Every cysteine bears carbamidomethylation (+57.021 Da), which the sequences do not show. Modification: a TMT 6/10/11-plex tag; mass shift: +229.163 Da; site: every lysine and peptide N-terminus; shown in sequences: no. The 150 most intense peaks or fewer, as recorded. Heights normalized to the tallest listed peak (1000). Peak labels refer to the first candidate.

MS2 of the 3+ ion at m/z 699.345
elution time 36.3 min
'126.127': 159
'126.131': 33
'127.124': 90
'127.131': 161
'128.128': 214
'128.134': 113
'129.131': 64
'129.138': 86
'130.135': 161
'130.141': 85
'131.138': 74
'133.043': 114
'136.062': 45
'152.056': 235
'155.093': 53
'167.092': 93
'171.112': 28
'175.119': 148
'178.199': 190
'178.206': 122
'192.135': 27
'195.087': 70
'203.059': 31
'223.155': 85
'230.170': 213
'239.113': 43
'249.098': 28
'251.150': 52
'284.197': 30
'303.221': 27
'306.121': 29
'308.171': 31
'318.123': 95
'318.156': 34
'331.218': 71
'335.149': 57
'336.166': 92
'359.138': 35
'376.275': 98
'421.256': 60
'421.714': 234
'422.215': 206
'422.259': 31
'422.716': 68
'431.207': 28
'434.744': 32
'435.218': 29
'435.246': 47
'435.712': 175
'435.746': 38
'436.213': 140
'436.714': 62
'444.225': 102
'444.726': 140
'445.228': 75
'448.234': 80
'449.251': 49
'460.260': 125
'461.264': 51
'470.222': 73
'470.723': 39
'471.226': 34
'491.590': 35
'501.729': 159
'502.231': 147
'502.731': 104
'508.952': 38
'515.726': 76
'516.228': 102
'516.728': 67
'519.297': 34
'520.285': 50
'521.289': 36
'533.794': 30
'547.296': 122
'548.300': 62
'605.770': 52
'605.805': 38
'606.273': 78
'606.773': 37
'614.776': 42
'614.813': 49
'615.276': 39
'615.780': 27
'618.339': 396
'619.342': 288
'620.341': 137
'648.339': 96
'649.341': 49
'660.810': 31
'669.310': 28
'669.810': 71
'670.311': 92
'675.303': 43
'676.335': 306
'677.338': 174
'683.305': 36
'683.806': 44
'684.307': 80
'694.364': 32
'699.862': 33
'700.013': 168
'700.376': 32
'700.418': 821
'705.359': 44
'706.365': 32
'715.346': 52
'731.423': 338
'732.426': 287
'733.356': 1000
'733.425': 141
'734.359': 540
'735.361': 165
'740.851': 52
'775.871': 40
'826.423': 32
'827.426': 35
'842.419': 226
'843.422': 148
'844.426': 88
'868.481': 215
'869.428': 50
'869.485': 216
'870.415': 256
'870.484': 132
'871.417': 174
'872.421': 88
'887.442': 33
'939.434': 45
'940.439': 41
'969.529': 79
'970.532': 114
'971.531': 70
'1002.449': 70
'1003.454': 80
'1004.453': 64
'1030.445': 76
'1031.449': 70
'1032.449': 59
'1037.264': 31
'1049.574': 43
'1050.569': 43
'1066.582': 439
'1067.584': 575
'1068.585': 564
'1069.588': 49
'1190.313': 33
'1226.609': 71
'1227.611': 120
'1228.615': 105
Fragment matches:
b5	733.36
y9 isotope	1067.58
y9 2nd isotope	1068.59
b5 isotope	734.36
y9	1066.58
y5	618.34
y6	731.42
b4	676.34
y5 isotope	619.34
y6 isotope	732.43
b6	870.42
a6	842.42
y7 isotope	869.49
y7	868.48
reporter ion	128.13
cleaved tag	230.17
b6++	435.71
b4 isotope	677.34
b6 isotope	871.42
b5 2nd isotope	735.36
reporter ion	127.13
reporter ion	130.14
reporter ion	126.13
y1	175.12
a6 isotope	843.42
y6 2nd isotope	733.43
b6++ isotope	436.21
y5 2nd isotope	620.34
y7 2nd isotope	870.48
b2	460.26
b3	547.30
Imm-C(cam)	133.04
reporter ion	128.13
internal AVLC	444.23
a4	648.34
y2-NH3	318.12
internal GH-CO	167.09
internal PTH	336.17
reporter ion	127.12
b6 2nd isotope	872.42
a6 2nd isotope	844.43
reporter ion	129.14
reporter ion	130.14
internal HI-CO	223.16
a7 isotope	1003.45
y3	448.23
y8	969.53
b9-H2O++ isotope	606.27
b7++	515.73
b7	1030.45
reporter ion	131.14
b1	331.22
y10	1226.61
internal GH	195.09
b7 isotope	1031.45
a7	1002.45
a7 2nd isotope	1004.45
reporter ion	129.13
b3 isotope	548.30
b6++ 2nd isotope	436.71
internal HIAV	421.26
b7 2nd isotope	1032.45
y2	335.15
b9-H2O++	605.77
internal HI	251.15
b5-H2O	715.35
b2 isotope	461.26
internal PTHIA	520.29
internal PTHI	449.25
y9 3rd isotope	1069.59
a4 isotope	649.34
a5	705.36
b10++ isotope	683.81
internal TH	239.11
b9++	614.78
b9++ isotope	615.28
b9-H2O++ 2nd isotope	606.77
b10++	683.31
internal PTHIA isotope	521.29
internal CPT	359.14
a3	519.30
internal PTH-H2O	318.16
reporter ion	126.13
a5 isotope	706.37
y7++	434.74
internal HIAV isotope	422.26
y9++	533.79
internal IAV	284.20
internal AV	171.11
y3-NH3	431.21
a1	303.22
b9++ 2nd isotope	615.78
Proposed peptides: {"TESEGHCPTHIAVLCR": "99%"}
PTMs: only the fixed ones | Calculated mass: 2095.0142 Da | Intensity explained: 71% | Bond coverage: 14 of 15 | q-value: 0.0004 | Source protein: Peroxisomal carnitine O-octanoyltransferase (Crot, Q9DC50) | Organism: Mus musculus | Observed mass: 2095.013 Da | Residues the ladder does not order: A12-V13

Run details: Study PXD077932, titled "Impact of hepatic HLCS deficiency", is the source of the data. The biological material was derived from Mus musculus. Experimental condition: run type: fraction series; material: liver; genotype: Hlcs floxed; time: 24 h fasted; tmt mix: eGFP-injected control and iCre-injected Hlcs liver knockout; fraction: 19. Cleavage enzyme: trypsin. Acquisition: HCD on Orbitrap Fusion Lumos.